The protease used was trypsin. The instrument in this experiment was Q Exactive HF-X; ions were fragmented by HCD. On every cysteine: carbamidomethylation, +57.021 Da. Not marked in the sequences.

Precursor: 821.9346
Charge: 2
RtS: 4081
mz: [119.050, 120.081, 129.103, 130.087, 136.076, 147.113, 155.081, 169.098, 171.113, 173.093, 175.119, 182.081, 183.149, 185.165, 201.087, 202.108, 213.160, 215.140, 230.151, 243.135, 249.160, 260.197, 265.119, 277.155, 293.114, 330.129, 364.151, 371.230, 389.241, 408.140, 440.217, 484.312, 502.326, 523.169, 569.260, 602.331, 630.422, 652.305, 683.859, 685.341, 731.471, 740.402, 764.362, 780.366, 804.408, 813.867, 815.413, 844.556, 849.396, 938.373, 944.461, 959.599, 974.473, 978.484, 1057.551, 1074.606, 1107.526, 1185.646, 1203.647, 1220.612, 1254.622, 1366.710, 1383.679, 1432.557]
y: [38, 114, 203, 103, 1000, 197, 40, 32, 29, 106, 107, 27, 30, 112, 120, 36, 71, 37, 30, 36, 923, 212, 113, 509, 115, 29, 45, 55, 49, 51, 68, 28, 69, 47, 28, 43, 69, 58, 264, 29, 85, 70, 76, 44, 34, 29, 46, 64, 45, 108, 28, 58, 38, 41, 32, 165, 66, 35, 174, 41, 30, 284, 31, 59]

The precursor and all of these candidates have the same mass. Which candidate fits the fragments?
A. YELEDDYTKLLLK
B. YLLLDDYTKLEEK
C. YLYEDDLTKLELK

YLYEDDLTKLELK (C).

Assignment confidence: 99%
Peak annotations: imm(Y) at 136.076, a2 at 249.160, b2 at 277.155, y11 at 1366.710, y11^2 at 683.859, y2 at 260.197, y1-H2O at 129.103, y1 at 147.113, y10 at 1203.647, y9 at 1074.606, int YE at 293.114, int YE-CO at 265.119, y1-NH3 at 130.087, y6 at 731.471, y12^2 at 740.402, y5 at 630.422, y4 at 502.326, b3 at 440.217, y7 at 844.556, y3-H2O at 371.230, int YED at 408.140, y3 at 389.241, int YEDD at 523.169, y10^2 at 602.331, int LT at 215.140, int LE at 243.135, y10-H2O at 1185.646, b11 at 1383.679, int TK at 230.151, b10 at 1254.622, b4 at 569.260, y4-H2O at 484.312